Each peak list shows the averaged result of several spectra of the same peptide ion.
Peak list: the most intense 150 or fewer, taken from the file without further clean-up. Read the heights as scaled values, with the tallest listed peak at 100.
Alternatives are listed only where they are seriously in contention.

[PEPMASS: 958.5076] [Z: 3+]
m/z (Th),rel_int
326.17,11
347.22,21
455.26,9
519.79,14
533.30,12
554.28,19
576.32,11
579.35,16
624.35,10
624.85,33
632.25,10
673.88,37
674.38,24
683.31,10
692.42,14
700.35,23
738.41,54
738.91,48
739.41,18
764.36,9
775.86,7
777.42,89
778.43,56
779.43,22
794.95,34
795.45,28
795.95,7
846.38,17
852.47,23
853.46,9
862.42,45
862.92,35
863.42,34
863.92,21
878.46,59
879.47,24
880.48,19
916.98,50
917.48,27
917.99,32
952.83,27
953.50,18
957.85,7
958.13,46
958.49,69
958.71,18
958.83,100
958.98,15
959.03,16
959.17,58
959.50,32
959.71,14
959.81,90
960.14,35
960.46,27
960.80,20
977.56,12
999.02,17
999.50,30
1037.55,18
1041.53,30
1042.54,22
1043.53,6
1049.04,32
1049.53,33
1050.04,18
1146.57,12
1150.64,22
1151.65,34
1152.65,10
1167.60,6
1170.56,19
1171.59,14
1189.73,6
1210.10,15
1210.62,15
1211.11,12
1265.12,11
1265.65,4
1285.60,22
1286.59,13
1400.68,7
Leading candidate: IGNAVSRPELLPVELDEYTPFWTVK
Confidence: almost certain
Also possible: none close
Chemical formula: C134H205N31O39
Theoretical neutral mass: 2872.5011 Da
Intensity explained: 70%
Cleavages seen: 13 of 24
Residues whose order the peaks leave open: I1-V5, S6-L10, P20-F21, T23-K25
Peak identities:
958.83: precursor^3 13C
777.42: y6
958.49: precursor^3
878.46: y7
959.17: precursor^3 13C2
778.43: y6 13C
738.41: b14^2
916.98: b17^2
738.91: b14^2 13C
862.42: y14^2
673.88: b13^2
862.92: y14^2 13C
863.42: y14^2 13C2
794.95: b15^2
1049.53: b19^2 13C
959.50: precursor^3 13C3
1049.04: b19^2
917.99: b17^2 13C2
1041.53: y8
795.45: b15^2 13C
952.83: precursor-NH3^3
917.48: b17^2 13C
674.38: b13^2 13C
879.47: y7 13C
852.47: b16^2
779.43: y6 13C2
1150.64: b11
1285.60: y10
1042.54: y8 13C
347.22: y3
863.92: y14^2 13C3
880.48: y7 13C2
1170.56: y9
554.28: internal PVELD
739.41: b14^2 13C2
1050.04: b19^2 13C2
1037.55: b10
1210.62: y20^2 13C
1210.10: y20^2
1286.59: y10 13C
533.30: y4
1211.11: y20^2 13C2
326.17: internal PVE
624.35: b12^2
683.31: internal PVELDE
764.36: y12^2
455.26: b5
795.95: b15^2 13C2
1043.53: y8 13C2

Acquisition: This sample is of Zea mays origin. Fragmentation was done with CID.